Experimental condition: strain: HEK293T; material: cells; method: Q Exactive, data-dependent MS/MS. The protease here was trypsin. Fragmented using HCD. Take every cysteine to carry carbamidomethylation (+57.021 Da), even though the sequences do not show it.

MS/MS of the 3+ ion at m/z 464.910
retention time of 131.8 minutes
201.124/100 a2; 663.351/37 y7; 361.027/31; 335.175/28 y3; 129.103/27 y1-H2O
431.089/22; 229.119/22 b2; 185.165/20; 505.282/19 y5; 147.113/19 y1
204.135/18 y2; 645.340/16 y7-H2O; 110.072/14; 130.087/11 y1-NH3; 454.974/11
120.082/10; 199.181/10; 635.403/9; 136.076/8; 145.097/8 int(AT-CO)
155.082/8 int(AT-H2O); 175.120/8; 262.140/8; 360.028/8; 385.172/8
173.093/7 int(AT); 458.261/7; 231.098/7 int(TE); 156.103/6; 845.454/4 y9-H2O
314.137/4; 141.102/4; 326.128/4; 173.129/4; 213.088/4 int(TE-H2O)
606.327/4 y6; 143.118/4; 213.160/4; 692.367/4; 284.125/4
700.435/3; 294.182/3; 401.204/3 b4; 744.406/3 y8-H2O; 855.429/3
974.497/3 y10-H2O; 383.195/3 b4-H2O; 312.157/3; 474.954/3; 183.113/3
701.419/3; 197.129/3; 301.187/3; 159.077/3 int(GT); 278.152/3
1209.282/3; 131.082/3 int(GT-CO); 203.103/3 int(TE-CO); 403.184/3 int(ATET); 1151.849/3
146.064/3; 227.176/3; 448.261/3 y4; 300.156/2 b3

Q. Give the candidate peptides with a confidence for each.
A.
1) DIATETVGTGIMGK: very likely, 90%

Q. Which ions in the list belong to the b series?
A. b2, b3 and b4.

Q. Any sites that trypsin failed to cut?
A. No missed sites.

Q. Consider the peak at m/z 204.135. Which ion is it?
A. The peak at m/z 204.135 belongs to y2, i.e. the last 2 residues (GK), charge 1+.

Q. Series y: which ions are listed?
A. y1, y2, y3, y4, y5, y6 and y7.